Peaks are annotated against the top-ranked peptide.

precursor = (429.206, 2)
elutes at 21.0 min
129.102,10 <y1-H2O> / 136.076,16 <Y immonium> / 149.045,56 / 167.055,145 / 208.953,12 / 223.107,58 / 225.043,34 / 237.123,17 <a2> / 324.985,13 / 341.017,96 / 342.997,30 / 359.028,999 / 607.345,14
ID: TYPEGYK, probability 0.60
Neutral mass: 856.397 Da

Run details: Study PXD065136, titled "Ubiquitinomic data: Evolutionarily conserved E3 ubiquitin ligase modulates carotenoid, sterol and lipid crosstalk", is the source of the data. The sample analysed here came from Phaffia rhodozyma. Sample conditions: strain: CBS 6938; material: cells; time: 12 h culture; extract: K-ε-GG ubiquitin remnant peptide enrichment. Protein cleavage by trypsin. Which instrument and fragmentation? Q Exactive HF-X and HCD.